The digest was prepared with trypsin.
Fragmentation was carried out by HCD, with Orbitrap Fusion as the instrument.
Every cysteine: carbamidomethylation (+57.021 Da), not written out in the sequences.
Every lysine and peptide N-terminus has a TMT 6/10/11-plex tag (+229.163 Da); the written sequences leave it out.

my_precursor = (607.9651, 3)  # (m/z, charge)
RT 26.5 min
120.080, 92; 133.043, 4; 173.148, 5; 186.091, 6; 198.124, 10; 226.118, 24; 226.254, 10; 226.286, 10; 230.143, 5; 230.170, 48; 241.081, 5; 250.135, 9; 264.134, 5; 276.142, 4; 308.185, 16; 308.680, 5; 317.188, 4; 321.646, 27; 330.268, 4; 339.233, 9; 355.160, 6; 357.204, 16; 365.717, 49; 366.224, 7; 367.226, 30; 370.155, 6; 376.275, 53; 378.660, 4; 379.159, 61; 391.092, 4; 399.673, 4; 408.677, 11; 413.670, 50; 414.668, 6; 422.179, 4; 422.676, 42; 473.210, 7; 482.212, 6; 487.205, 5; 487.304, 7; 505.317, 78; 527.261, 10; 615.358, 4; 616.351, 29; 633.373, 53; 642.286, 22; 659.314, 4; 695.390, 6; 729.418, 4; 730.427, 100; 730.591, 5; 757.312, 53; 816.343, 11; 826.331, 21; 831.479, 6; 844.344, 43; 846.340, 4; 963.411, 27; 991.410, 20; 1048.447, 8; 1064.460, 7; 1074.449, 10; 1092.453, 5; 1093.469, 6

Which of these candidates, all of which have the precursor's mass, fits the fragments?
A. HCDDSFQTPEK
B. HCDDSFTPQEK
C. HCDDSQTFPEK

B = HCDDSFTPQEK.

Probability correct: 0.99
Marked peaks:
y4	730.427
F immonium	120.080
y2	505.317
b4++	379.159
y3	633.373
b4	757.312
y1	376.275
b5-H2O++	413.670
y4++	365.717
whole tag	230.170
b5	844.344
b5++	422.676
b1	367.226
y3-NH3	616.351
b3++	321.646
a6	963.411
PQ internal	226.118
b3	642.286
b5-H2O	826.331
b6	991.410
y4-NH3++	357.204
y3-H2O++	308.185
a5	816.343
b2	527.261
b7-H2O	1074.449
PQ-CO internal	198.124
a1	339.233
a7	1064.460
y2-H2O	487.304
b4-H2O++	370.155
PQE internal	355.160
y5	831.479
y3-NH3++	308.680
b2++	264.134
b7	1092.453
b6-H2O++	487.205
y3++	317.188
C(cam) immonium	133.043
CDD internal	391.092